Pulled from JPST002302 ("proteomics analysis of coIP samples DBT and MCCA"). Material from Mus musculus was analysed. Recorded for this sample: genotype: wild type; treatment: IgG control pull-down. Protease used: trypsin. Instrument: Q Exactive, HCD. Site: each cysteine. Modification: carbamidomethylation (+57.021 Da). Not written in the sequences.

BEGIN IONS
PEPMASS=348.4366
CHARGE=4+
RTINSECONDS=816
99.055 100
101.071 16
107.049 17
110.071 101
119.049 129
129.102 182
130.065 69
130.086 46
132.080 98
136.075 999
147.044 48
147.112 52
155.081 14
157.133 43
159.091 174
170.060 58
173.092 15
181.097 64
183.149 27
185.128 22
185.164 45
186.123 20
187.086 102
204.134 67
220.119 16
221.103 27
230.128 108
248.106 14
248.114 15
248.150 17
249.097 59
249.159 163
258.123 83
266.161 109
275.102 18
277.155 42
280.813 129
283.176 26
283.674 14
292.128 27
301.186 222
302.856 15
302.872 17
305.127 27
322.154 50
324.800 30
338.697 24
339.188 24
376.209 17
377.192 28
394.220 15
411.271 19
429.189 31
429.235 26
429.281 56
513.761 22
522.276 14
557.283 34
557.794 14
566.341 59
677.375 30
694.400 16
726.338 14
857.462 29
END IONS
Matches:
1. YIAWYQHKPGK: 0.99
Modifications: none
Formula: C68H95N17O15
Theoretical neutral mass: 1389.7194 Da
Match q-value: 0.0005
Ion assignments:
imm Q: 101.071
imm H: 110.071
y1-H2O: 129.102
y1-NH3: 130.086
imm Y: 136.075
y1: 147.112
PG internal: 155.081
IA-CO internal: 157.133
imm W: 159.091
IA internal: 185.128
y2-H2O: 186.123
y2: 204.134
AW-CO internal: 230.128
a2: 249.159
AW internal: 258.123
HK internal: 266.161
b2: 277.155
y3-H2O: 283.176
y5(2+): 283.674
YQ internal: 292.128
y3: 301.186
y6-NH3(2+): 339.188
QHK internal: 394.220
y4-H2O: 411.271
YQH internal: 429.189
y7(2+): 429.235
y4: 429.281
y8-NH3(2+): 513.761
y8(2+): 522.276
YQHK internal: 557.283
y9(2+): 557.794
y5: 566.341
y6-NH3: 677.375
y6: 694.400
y7: 857.462